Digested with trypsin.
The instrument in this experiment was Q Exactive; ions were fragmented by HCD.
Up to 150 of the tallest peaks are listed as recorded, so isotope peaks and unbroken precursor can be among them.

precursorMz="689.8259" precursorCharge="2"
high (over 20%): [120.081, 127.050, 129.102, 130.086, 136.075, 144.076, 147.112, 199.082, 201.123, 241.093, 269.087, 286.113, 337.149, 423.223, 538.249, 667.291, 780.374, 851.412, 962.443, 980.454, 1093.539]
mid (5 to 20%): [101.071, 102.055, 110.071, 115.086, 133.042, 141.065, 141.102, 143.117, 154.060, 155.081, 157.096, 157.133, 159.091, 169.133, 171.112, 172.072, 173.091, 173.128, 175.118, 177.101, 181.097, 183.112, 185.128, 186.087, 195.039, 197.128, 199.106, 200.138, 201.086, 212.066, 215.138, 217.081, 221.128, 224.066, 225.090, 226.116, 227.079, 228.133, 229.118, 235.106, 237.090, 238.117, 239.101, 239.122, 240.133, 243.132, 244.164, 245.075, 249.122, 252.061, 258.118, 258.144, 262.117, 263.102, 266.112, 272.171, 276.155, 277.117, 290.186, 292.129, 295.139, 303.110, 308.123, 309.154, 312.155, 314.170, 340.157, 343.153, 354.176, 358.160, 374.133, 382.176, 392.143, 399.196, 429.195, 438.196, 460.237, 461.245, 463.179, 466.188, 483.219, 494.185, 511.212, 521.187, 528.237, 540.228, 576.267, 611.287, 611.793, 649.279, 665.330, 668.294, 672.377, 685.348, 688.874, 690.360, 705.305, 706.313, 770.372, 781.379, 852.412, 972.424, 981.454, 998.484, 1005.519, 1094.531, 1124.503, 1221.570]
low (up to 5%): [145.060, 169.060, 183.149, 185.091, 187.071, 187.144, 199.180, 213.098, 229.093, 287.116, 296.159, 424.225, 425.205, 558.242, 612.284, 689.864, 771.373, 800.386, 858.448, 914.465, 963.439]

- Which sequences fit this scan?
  {"[Carbamidomethyl]-NNLEALEDFEK": "strong, 85%"}

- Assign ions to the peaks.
  286.113 b2, 851.412 y7, 120.081 immonium F, 980.454 y8, 269.087 b2-NH3, 538.249 y4, 423.223 y3, 780.374 y6, 147.112 y1, 129.102 y1-H2O, 667.291 y5, 144.076 a1, 1093.539 y9, 962.443 y8-H2O, 130.086 y1-NH3, 258.144 y2-H2O, 276.155 y2, 263.102 internal DF, 358.160 internal LED, 852.412 y7 13C, 392.143 internal EDF, 243.132 internal LE, 399.196 b3, 981.454 y8 13C, 314.170 internal LEA, 649.279 y5-H2O, 258.118 a2, 215.138 internal LE-CO, 102.055 immonium E, 200.138 internal NL-CO, 185.128 internal AL, 511.212 b4-NH3, 245.075 internal ED, 157.133 internal AL-CO, 277.117 internal FE, 235.106 internal DF-CO, 781.379 y6 13C, 201.086 internal EA, 429.195 internal ALED, 173.091 internal EA-CO, 249.122 internal FE-CO, 228.133 internal NL, 528.237 b4, 668.294 y5 13C, 172.072 b1, 374.133 internal EDF-H2O, 217.081 internal ED-CO, 521.187 internal EDFE, 424.225 y3 13C, 287.116 b2 13C, 963.439 y8-H2O 13C, 296.159 internal LEA-H2O